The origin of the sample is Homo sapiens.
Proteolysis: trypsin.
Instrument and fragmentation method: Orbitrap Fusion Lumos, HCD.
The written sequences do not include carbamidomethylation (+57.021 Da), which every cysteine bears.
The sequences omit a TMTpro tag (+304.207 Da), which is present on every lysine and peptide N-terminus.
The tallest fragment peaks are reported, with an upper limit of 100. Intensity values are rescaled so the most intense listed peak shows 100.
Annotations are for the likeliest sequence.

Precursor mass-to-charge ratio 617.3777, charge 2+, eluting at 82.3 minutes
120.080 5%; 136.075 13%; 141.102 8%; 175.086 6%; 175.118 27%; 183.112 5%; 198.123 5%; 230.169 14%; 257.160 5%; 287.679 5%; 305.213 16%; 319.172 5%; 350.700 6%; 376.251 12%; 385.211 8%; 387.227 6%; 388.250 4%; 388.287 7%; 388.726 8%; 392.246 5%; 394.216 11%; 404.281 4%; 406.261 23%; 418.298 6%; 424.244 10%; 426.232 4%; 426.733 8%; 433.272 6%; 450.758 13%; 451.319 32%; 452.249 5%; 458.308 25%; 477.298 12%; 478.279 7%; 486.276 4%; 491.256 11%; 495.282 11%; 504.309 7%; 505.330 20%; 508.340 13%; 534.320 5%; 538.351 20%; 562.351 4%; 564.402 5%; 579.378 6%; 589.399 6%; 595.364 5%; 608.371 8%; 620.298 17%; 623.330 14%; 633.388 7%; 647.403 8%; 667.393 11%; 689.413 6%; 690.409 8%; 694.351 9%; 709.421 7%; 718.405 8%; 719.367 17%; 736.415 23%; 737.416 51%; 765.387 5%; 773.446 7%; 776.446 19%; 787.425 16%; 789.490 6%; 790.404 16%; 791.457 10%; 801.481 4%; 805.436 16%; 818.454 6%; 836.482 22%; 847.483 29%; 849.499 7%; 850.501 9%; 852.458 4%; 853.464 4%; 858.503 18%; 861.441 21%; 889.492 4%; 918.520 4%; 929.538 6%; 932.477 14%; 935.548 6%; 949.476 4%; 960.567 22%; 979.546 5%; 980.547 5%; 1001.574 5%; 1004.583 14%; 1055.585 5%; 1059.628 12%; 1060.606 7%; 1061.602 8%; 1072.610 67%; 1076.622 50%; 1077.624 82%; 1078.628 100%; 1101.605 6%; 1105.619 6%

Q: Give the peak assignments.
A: 175.118 [y1] | 257.160 [y2-17] | 305.213 [intact tag] | 376.251 [b1] | 433.272 [b2] | 458.308 [y4] | 534.320 [b3] | 608.371 [precursor-18^2] | 647.403 [b4] | 776.446 [b5] | 801.481 [y7] | 847.483 [b6] | 858.503 [y8] | 960.567 [b7] | 1059.628 [b8]

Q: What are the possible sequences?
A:
- AGTLEALVR - confident, 99%

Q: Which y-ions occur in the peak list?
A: y1, y4, y7 and y8.

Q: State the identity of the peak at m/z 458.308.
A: m/z 458.308 is labelled y4, which refers to the last 4 residues (ALVR), charge 1+.

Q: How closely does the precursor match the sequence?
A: The error is -0.4 ppm, given a calculated m/z of 617.3779.

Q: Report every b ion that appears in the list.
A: b1, b2, b3, b4, b5, b6, b7 and b8.